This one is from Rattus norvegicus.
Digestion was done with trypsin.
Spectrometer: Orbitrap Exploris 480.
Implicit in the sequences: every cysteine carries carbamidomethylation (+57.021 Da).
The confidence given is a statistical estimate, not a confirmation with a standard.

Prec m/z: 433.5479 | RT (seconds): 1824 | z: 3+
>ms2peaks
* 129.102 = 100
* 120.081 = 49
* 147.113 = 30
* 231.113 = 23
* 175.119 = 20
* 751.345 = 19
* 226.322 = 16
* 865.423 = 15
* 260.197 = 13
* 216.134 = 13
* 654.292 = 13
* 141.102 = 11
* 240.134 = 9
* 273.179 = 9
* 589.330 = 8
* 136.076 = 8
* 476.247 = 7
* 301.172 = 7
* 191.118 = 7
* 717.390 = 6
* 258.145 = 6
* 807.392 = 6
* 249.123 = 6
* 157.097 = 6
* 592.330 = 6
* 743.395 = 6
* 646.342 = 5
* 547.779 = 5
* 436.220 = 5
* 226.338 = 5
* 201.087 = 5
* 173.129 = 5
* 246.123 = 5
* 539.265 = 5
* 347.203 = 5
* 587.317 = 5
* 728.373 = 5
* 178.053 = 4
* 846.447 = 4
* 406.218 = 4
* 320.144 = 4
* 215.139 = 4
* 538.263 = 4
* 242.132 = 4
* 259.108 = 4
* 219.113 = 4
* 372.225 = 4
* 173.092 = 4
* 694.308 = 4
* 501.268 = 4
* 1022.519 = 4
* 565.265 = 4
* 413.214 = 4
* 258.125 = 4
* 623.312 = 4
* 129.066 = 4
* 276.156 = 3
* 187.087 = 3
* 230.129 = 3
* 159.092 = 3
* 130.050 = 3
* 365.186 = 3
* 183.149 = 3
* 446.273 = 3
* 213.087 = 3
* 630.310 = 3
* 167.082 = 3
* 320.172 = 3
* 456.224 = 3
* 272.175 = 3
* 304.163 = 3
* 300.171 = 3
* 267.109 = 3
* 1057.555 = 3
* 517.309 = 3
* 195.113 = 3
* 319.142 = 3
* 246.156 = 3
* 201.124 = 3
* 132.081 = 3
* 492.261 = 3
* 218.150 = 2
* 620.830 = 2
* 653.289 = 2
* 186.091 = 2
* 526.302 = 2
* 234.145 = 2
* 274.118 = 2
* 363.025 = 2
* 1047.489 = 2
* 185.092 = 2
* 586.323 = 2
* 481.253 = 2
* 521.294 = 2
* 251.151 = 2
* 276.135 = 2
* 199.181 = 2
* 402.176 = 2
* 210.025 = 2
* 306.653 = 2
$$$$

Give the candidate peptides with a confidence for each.
- EFSKLEEAM[+15.9949]AK (near certain, 99%)

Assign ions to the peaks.
y1 147.113, y2 218.150, y3 365.186, y4 436.220, y5 565.265, y6 694.308, y7 807.392, y9 1022.519, y1-H2O 129.102, y2-NH3 201.124, y4-CH4SO 372.225, y5-CH4SO 501.268, y6-CH4SO 630.310, y7-CH4SO 743.395, b2-H2O 259.108, b5-H2O 587.317, a2 249.123, imm F 120.081

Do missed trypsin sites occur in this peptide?
1; cleavage was missed after K4.

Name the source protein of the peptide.
Glutathione S-transferase omega (Gsto1, A6JHR8), residues 149 to 159.

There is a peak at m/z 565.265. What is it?
The peak at m/z 565.265 belongs to y5, i.e. the last 5 residues (EAMAK), charge 1+.

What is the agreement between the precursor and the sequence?
Calculated m/z: 433.5481; error: -0.4 ppm.